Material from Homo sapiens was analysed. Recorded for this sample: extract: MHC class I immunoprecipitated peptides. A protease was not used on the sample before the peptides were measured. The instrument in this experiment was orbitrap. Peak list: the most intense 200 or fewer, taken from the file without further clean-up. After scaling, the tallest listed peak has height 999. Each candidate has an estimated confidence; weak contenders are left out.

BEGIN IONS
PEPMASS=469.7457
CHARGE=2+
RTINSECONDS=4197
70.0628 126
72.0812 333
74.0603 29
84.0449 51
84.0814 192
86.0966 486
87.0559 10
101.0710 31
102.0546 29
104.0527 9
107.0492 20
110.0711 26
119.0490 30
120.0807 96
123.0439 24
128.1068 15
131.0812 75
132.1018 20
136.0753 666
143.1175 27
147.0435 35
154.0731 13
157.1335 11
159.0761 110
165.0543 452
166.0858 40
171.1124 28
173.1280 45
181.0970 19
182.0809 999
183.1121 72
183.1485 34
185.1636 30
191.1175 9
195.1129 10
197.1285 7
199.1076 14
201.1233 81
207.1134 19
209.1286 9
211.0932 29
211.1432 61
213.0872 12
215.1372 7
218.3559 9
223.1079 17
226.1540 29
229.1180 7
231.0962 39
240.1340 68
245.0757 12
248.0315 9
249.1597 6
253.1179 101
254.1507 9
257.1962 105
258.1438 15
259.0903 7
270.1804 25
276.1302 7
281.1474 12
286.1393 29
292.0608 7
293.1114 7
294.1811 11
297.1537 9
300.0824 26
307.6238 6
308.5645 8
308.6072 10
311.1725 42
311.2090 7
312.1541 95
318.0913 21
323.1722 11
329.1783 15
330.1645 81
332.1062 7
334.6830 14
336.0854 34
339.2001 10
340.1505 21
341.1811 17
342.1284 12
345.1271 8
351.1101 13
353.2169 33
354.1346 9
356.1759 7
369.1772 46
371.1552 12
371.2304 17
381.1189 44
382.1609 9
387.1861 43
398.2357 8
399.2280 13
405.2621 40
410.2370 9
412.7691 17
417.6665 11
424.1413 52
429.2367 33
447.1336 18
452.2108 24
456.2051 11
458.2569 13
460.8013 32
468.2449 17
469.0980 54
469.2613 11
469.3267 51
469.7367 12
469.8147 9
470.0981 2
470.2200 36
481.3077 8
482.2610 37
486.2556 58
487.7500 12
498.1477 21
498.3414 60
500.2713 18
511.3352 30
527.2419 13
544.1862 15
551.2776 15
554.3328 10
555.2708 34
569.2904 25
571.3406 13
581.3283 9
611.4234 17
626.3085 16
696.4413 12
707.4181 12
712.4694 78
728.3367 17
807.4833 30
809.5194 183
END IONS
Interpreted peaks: 182.0809 y1 +Y | 253.1179 y2 +A | 340.1505 y3 +S | 201.1233 b2 +VT | 330.1645 b3 +E | 429.2367 b4 +V | 486.2556 b5 +G | 183.1121 b2-H2O | 312.1541 b3-H2O | 581.3283 b6-H2O | 173.1280 a2 | 131.0812 int(SA-CO) | 143.1175 int(GL-CO) | 159.0761 int(SA) | 171.1124 int(GL) | 213.0872 int(TE-H2O) | 229.1180 int(EV) | 231.0962 int(TE) | 240.1340 int(GLS-H2O) | 258.1438 int(GLS) | 270.1804 int(VGL) | 286.1393 int(EVG) | 387.1861 int(TEVG) | 72.0812 imm(V) | 74.0603 imm(T) | 84.0449 imm(E-H2O) | 86.0966 imm(L/I) | 102.0546 imm(E) | 136.0753 imm(Y)
Top hit: VTEVGLSAY, 0.99
Mods: none | Intensity explained: 53% | Protein match: Zinc finger protein 106 (ZNF106, Q9H2Y7) | Position in protein: 27-35 | Observed mass: 937.477 Da | Residues whose order the peaks leave open: V1-T2